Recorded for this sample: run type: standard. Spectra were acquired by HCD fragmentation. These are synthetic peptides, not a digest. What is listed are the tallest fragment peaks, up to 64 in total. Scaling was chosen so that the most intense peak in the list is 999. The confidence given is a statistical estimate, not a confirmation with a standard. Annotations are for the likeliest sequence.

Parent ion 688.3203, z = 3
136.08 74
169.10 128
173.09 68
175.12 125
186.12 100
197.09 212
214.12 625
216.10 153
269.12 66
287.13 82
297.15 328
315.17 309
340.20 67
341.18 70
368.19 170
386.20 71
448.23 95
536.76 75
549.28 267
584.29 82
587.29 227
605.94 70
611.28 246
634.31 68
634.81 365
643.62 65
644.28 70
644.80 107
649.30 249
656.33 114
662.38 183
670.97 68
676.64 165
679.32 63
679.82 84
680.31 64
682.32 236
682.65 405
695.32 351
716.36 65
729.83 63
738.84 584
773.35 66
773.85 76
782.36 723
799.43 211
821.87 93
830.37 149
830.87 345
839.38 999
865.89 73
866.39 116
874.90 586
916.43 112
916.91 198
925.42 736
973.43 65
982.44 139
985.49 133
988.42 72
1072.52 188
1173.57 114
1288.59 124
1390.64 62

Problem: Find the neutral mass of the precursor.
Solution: 2061.939 Da, calculated as (m/z − 1.00728) × 3.

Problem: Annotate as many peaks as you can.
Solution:
internal TA: 173.09
y1: 175.12
a2: 186.12
b2-NH3: 197.09
b2: 214.12
internal NT: 216.10
internal NTA-H2O: 269.12
internal NTA: 287.13
b3-H2O: 297.15
b3: 315.17
b4-H2O: 368.19
b4: 386.20
y3: 448.23
y9++: 536.76
y4: 549.28
y11++: 644.80
parent-H2O+++: 682.32
parent-NH3+++: 682.65
y12++: 695.32
y13-H2O++: 729.83
y13++: 738.84
y14-H2O++: 773.35
y14-NH3++: 773.85
y14++: 782.36
y6: 799.43
y15-H2O++: 830.37
y15-NH3++: 830.87
y15++: 839.38
y16-H2O++: 865.89
y16-H2O++ isotope: 866.39
y16++: 874.90
y17-NH3++: 916.91
y17++: 925.42
y18++: 982.44
y8: 985.49
y9: 1072.52
y10: 1173.57
y11: 1288.59

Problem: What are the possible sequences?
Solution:
  VNTANSSTDTSGEHLTC[Carbamidomethyl]LR, probability 99%

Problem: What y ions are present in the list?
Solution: y1, y3, y4, y6, y8, y9, y10, y11, y12, y13, y14, y15, y16, y17 and y18.